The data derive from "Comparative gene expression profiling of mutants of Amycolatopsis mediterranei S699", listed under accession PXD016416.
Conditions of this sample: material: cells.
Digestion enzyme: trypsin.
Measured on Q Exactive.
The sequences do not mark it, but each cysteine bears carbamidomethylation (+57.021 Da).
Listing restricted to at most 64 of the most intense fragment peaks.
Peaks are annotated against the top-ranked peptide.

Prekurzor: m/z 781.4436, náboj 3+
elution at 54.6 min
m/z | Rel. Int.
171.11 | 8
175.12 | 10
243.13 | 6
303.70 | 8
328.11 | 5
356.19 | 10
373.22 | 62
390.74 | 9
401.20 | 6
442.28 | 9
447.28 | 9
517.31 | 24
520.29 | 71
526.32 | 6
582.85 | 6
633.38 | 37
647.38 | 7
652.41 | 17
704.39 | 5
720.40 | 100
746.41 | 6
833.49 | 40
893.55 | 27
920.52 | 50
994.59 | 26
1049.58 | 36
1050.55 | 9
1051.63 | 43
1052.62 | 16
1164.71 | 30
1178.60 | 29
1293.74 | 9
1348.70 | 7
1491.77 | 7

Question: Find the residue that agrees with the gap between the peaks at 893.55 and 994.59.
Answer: Taking the difference yields 101.04, in agreement with threonine (T), residue mass 101.05.

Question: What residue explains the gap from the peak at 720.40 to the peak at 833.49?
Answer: Gap: 113.09 | Match: leucine or isoleucine (L/I) | Residue mass: 113.08

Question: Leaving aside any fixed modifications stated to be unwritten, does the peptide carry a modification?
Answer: No, nothing to report.

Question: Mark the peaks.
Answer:
175.12  y(1) +R
373.22  y(3) +PT
520.29  y(4) +F
633.38  y(5) +L
720.40  y(6) +S
833.49  y(7) +L
920.52  y(8) +S
1049.58  y(9) +E
1178.60  y(10) +E
1348.70  y(12) +GL
442.28  b(4)
652.41  b(6) +PI
390.74  b(7)^2+ +Q
893.55  b(8) +L
447.28  b(8)^2+
994.59  b(9) +T
1051.63  b(10) +G
526.32  b(10)^2+
1164.71  b(11) +L
582.85  b(11)^2+
1293.74  b(12) +E
647.38  b(12)^2+
356.19  y(3)-NH3
517.31  b(10)-H2O^2+
746.41  b(14)-H2O^2+
171.11  int. GL
243.13  int. LE
401.20  int. TGLE

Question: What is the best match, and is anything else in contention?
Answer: ATLRPIQLTGLEESLSLFPTR [99%]

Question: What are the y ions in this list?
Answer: y1, y3, y4, y5, y6, y7, y8, y9, y10 and y12.